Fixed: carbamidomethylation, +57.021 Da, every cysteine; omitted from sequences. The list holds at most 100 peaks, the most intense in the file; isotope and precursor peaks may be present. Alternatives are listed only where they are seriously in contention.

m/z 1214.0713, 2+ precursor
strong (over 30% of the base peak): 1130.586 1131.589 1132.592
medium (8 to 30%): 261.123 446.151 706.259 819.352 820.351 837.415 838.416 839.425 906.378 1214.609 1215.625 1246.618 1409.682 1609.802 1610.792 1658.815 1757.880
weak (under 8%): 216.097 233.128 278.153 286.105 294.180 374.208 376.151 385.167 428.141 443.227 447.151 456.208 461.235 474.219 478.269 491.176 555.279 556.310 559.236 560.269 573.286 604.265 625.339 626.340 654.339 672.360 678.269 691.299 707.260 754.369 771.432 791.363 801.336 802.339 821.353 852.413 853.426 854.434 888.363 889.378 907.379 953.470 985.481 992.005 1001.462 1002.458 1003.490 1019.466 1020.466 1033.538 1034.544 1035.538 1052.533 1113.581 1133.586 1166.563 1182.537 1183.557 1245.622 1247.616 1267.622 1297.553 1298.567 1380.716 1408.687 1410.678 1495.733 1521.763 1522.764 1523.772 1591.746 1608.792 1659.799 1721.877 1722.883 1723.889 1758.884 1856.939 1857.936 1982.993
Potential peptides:
* SQDDPYLSIYDPPVPDFTVMK (very high, 99%)
Chemical formula: C111H163N23O36S; Monoisotopic mass: 2426.1352 Da; Mass error: -2.9 ppm; Intensity explained: 65%; Cleavages seen: 13 of 20; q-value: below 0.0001; Protein match: Mannose-6-phosphate isomerase (Mpi, G3I837); Location: 329-349
Fragment matches:
216.097: b2+
261.123: y2-NH3+
278.153: y2+
294.180: int. PPV
374.208: int. PYL
376.151: int. DPY
428.141: b4-H2O+
446.151: b4+
447.151: b4+ M+1
478.269: y4+
491.176: int. DDPY
560.269: int. PDFTV
625.339: y5+
626.340: y5+ M+1
678.269: a6+
706.259: b6+
707.260: b6+ M+1
801.336: b7-H2O+
819.352: b7+
820.351: b7+ M+1
821.353: b7+ M+2
837.415: y7+
838.416: y7+ M+1
839.425: y7+ M+2
888.363: b8-H2O+
906.378: b8+
907.379: b8+ M+1
1001.462: b9-H2O+
1019.466: b9+
1020.466: b9+ M+1
1033.538: y9+
1034.544: y9+ M+1
1130.586: y10+
1131.589: y10+ M+1
1132.592: y10+ M+2
1133.586: y10+ M+3
1182.537: b10+
1245.622: y11+
1246.618: y11+ M+1
1247.616: y11+ M+2
1297.553: b11+
1298.567: b11+ M+1
1408.687: y12+
1521.763: y13+
1608.792: y14+
1721.877: y15+
1722.883: y15+ M+1
1723.889: y15+ M+2

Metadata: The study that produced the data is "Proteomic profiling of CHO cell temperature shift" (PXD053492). The biological material was derived from Cricetulus griseus. Recorded for this sample: strain: CHO-K1 (monoclonal antibody producing); material: cells; medium: SFM-II; treatment: temperature shift to 31 °C. The peptides come from proteins digested with trypsin. For these measurements the instrument was Orbitrap Eclipse and fragmentation was done by HCD.